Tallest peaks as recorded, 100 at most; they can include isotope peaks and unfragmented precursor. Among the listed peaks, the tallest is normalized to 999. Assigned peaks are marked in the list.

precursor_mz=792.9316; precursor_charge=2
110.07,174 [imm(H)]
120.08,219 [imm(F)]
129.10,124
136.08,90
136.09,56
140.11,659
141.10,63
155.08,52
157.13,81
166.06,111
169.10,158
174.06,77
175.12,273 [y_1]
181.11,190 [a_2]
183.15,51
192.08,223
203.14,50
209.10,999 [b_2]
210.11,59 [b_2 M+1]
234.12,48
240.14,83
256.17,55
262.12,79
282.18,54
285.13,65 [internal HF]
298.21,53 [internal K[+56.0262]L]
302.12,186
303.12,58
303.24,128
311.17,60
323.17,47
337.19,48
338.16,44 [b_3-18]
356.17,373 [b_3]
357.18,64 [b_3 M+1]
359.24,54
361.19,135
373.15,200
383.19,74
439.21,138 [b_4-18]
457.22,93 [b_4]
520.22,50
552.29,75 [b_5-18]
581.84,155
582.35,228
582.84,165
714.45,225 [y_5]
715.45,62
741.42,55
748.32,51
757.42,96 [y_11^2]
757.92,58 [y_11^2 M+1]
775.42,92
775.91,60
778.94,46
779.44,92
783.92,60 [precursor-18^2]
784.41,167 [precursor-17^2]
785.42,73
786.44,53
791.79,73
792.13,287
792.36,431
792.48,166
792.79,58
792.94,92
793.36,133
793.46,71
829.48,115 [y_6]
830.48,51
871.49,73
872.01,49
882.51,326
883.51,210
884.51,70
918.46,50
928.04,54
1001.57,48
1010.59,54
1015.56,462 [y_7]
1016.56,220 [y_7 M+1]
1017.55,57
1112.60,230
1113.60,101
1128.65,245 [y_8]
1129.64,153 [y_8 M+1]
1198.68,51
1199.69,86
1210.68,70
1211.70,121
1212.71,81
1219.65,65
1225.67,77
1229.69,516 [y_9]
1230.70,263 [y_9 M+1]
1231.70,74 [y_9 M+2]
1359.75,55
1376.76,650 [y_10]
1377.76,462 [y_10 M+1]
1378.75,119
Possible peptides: {"AHFTIWDK[+56.0262]LLER": "fairly confident, 90%"}
Mods: propionylation on K8
Molecular formula: C75H113N19O19
Calculated monoisotopic mass: 1583.8460 Da
Precursor error: +1.7 ppm
Share of listed intensity explained: 46%
Bonds covered: 8 of 11
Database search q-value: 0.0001
Taxon: Homo sapiens
Order not fixed by the main ion series: K8-E11

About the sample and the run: The sample comes from Homo sapiens. Experimental condition: strain: U2OS; material: cells (histone gel bands from total extract). Proteolytic enzyme: trypsin. Spectra were acquired by HCD fragmentation; the instrument was Q Exactive HF.